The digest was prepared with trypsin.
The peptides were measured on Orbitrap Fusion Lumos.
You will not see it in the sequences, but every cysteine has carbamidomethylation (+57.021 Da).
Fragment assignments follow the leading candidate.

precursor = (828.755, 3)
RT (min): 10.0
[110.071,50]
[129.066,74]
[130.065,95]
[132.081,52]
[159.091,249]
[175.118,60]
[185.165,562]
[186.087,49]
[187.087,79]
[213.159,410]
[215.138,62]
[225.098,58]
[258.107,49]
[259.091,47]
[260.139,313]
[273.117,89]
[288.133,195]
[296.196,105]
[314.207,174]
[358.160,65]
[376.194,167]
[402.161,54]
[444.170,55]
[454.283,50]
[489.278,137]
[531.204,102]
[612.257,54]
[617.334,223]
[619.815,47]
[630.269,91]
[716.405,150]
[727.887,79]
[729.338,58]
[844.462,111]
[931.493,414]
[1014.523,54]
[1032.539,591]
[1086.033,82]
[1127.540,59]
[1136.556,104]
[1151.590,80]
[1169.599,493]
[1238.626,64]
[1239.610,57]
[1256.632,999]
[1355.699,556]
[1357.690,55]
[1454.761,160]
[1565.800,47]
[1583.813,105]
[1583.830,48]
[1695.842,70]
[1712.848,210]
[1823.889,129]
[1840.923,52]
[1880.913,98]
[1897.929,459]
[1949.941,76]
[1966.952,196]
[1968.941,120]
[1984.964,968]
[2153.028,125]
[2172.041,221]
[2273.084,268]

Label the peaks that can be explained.
110.071 is H immonium, 159.091 is W immonium, 175.118 is y1, 185.165 is a2, 186.087 is internal-GQ, 213.159 is b2, 215.138 is internal-LT, 225.098 is internal-SH, 258.107 is internal-QE, 259.091 is internal-EE, 260.139 is internal-TW-28, 273.117 is internal-SGQ, 288.133 is internal-TW, 296.196 is b3-18, 314.207 is b3, 358.160 is internal-EEV, 376.194 is y3, 402.161 is internal-SGQE, 444.170 is internal-GQEE, 489.278 is y4, 617.334 is y5, 619.815 is y11-18^2+, 716.405 is y6, 727.887 is y13^2+, 844.462 is y7, 931.493 is y8, 1014.523 is y9-18, 1032.539 is y9, 1086.033 is y19^2+, 1127.540 is y20-18^2+, 1136.556 is y20^2+, 1151.590 is y10-18, 1169.599 is y10, 1238.626 is y11-18, 1239.610 is y11-17, 1256.632 is y11, 1355.699 is y12, 1454.761 is y13, 1565.800 is y14-18, 1583.813 is y14, 1712.848 is y15, 1823.889 is y16-17, 1840.923 is y16, 1880.913 is y17-17, 1897.929 is y17, 1966.952 is y18-18, 1984.964 is y18, 2153.028 is y19-18

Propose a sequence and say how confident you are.
VLTWSGQEEVVSHTSQVQLSNR (0.99)

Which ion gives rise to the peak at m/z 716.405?
Ion: y6. m/z: 716.405. Corresponds to the last 6 residues (VQLSNR), charge 1+.